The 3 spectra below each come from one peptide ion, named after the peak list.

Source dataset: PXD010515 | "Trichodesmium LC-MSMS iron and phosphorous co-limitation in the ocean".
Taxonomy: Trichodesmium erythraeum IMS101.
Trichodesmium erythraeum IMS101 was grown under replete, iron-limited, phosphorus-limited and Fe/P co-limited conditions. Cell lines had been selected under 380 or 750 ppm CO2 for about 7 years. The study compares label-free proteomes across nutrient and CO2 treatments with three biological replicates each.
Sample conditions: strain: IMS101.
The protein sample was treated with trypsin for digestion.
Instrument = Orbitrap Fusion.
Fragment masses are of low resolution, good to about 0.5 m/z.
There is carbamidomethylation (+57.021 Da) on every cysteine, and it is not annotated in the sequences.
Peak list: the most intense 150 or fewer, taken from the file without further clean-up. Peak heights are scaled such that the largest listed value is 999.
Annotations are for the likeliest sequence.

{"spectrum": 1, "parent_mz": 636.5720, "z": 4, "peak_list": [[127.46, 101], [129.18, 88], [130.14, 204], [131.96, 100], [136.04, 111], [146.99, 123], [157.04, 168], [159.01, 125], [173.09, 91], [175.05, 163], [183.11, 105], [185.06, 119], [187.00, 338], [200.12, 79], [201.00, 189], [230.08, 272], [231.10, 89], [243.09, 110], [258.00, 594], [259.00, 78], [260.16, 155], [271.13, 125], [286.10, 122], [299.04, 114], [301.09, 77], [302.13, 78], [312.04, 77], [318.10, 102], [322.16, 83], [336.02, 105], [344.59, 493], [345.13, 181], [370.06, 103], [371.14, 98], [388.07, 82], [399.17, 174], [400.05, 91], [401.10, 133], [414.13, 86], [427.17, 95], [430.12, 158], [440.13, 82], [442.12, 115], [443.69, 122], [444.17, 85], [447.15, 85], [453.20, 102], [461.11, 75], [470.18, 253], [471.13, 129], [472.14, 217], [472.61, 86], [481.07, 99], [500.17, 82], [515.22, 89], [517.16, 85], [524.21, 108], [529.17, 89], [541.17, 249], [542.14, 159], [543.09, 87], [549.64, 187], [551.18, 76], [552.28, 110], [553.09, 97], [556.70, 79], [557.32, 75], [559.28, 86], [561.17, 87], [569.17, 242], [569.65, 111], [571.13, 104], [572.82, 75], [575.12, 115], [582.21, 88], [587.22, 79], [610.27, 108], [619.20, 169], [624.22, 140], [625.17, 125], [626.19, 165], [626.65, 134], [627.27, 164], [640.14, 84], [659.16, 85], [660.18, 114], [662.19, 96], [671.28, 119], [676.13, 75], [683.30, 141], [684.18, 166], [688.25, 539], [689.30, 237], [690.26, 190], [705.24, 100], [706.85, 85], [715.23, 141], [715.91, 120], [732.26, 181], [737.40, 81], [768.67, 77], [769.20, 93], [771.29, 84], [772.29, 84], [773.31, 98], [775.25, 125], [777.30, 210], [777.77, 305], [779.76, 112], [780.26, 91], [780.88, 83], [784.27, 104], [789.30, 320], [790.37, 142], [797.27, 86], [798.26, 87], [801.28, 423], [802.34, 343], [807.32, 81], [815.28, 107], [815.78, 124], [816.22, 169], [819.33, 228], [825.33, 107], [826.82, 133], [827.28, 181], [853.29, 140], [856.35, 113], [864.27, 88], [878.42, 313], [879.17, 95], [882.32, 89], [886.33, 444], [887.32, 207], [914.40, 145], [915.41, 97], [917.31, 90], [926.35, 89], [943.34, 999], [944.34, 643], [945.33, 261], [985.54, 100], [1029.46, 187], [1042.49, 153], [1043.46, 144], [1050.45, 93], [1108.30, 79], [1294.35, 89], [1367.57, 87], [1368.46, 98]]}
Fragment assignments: 175.05 y(1) +R; 312.04 y(2) +H; 470.18 y(4) +AS; 569.17 y(5) +V; 626.19 y(6) +G; 789.30 y(7) +Y; 886.33 y(8) +P; 943.34 y(9) +G; 1042.49 y(10) +V; 715.23 y(14)(2+); 779.76 y(15)(2+) +E; 815.28 y(16)(2+) +A; 427.17 b(4); 541.17 b(5) +N; 271.13 b(5)(2+); 688.25 b(6) +M[+15.9949]; 344.59 b(6)(2+); 801.28 b(7) +L; 401.10 b(7)(2+); 914.40 b(8) +L; 878.42 b(17)(2+); 551.18 y(5)-18; 926.35 y(9)-17; 524.21 b(5)-17; 784.27 b(7)-17; 286.10 a(3); 399.17 y(3) or a(4); 136.04 imm Y; 689.30 b(6) 13C; 790.37 y(7) 13C; 887.32 y(8) 13C; 915.41 b(8) 13C; 944.34 y(9) 13C
Likeliest peptide: KANINM[+15.9949]LLAEADNSVGPYGVASHR, probability 99%

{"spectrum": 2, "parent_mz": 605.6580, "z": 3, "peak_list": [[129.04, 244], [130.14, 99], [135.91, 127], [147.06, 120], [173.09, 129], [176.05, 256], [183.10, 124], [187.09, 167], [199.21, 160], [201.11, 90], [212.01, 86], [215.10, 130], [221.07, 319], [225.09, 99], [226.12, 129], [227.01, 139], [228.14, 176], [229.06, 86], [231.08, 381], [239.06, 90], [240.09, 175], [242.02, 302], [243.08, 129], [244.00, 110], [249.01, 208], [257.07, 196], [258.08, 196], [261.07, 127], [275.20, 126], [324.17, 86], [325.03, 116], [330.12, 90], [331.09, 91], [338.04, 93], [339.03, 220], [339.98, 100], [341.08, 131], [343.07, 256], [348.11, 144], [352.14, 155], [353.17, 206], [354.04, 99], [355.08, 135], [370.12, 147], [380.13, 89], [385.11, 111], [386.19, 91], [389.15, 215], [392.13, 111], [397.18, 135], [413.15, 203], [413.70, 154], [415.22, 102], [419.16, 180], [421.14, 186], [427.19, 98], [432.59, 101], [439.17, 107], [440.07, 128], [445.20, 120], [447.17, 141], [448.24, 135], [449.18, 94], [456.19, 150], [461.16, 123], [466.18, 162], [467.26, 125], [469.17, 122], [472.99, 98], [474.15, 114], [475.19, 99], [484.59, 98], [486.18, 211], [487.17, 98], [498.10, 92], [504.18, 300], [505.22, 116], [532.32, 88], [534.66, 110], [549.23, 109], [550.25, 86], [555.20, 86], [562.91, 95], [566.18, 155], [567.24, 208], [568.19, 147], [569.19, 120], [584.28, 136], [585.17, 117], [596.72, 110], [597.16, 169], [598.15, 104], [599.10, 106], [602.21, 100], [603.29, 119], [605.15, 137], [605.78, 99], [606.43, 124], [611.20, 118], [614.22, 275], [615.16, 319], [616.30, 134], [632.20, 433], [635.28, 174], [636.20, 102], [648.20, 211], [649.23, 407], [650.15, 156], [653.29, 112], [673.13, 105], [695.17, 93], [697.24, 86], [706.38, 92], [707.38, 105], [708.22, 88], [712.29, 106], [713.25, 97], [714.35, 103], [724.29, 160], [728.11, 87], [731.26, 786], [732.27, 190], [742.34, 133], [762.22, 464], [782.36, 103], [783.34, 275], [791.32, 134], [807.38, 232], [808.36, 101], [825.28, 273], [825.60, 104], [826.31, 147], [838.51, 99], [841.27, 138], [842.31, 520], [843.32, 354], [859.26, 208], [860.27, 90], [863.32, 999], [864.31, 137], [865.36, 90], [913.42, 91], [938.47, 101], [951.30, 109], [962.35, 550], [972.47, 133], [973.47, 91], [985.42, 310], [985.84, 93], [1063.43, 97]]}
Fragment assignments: 147.06 y(1) +K; 389.15 y(3) +NQ; 504.18 y(4) +D; 632.20 y(5) +Q; 731.26 y(6) +V; 859.26 y(7) +Q; 972.47 y(8) +L; 257.07 b(2) +QQ; 370.12 b(3) +I; 242.02 b(4)(2+) +I; 584.28 b(5) +T; 742.34 b(7) +SA; 614.22 y(5)-18; 615.16 y(5)-17; 842.31 y(7)-17; 239.06 b(2)-18; 352.14 b(3)-18; 567.24 b(5)-17; 653.29 b(6)-18; 724.29 b(7)-18; 505.22 y(4) 13C; 732.27 y(6) 13C; 843.32 y(7)-17 13C; 860.27 y(7) 13C; 973.47 y(8) 13C
Likeliest peptide: QQIITSATLQVQDNQK, probability 99%

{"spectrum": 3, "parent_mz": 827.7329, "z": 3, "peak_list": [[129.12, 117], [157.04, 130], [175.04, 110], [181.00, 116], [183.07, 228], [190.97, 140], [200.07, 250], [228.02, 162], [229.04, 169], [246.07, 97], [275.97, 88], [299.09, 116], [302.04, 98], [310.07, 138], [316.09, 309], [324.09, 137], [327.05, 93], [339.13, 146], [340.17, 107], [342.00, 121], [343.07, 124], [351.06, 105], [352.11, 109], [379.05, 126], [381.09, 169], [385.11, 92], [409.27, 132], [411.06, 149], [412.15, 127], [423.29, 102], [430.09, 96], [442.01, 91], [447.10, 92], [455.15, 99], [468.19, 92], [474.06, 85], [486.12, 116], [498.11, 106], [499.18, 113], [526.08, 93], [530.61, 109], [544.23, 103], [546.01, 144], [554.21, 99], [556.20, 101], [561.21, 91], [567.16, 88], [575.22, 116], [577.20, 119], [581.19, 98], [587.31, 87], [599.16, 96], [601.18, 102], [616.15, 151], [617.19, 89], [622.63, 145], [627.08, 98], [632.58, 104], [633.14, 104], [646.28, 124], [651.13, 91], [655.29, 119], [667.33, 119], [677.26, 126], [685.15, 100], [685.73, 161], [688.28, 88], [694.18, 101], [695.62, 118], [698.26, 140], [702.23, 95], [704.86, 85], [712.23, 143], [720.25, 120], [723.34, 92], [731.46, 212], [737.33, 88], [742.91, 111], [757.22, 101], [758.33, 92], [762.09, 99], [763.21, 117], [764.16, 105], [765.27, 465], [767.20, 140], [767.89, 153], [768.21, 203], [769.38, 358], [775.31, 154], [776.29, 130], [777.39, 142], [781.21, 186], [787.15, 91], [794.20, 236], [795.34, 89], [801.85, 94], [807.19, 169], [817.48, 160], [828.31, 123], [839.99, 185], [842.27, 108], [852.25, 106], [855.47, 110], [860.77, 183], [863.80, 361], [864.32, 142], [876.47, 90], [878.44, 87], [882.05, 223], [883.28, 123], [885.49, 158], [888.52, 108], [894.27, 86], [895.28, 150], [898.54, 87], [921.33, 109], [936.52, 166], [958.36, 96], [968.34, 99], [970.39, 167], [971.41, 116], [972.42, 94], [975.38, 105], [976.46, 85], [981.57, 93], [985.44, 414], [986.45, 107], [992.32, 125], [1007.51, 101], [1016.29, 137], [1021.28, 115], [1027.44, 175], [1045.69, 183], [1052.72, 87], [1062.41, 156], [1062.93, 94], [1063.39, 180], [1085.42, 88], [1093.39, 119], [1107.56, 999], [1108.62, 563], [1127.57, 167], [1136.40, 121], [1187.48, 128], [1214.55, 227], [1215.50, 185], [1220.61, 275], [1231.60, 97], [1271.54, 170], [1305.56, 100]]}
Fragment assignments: 175.04 y(1) +R; 646.28 y(6); 775.31 y(7) +E; 888.52 y(8) +I; 985.44 y(9) +P; 1231.60 y(11) +DM; 1127.57 y(20)(2+); 228.02 b(3) +VAG; 992.32 b(10); 561.21 b(11)(2+) +E; 986.45 y(9) 13C
Likeliest peptide: VAGMMQAFGVEEDMPIESGLLTR, probability 90%